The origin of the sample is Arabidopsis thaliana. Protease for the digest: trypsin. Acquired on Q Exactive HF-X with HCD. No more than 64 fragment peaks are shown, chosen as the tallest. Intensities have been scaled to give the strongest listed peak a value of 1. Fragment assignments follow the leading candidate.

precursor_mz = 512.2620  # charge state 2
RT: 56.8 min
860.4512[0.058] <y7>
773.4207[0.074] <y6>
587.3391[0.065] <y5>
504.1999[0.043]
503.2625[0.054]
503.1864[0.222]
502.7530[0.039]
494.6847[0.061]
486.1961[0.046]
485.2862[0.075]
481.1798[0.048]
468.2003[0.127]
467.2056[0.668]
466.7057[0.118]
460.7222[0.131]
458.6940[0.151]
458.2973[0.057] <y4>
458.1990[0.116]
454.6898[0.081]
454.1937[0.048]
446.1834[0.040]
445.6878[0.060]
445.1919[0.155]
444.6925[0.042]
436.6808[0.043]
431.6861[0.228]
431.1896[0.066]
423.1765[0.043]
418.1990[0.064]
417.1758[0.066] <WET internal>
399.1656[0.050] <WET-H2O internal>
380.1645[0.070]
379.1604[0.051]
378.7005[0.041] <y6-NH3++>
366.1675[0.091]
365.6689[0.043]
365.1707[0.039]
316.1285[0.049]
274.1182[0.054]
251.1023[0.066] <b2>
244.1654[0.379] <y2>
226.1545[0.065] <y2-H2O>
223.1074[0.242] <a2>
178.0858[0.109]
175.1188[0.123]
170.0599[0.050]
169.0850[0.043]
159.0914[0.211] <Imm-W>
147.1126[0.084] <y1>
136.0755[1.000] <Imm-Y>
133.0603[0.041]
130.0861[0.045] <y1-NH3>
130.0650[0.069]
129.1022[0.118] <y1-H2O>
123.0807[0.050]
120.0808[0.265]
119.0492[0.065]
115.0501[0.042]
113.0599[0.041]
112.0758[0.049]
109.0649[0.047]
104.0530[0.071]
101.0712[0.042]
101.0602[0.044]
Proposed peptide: YSWETLPK
Estimated confidence: secure
Modifications: none; Elemental formula: C49H70N10O14; Bond coverage: 6 of 7; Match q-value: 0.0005; Neutral mass: 1022.509 Da; Order not shown by the fragments: T5-L6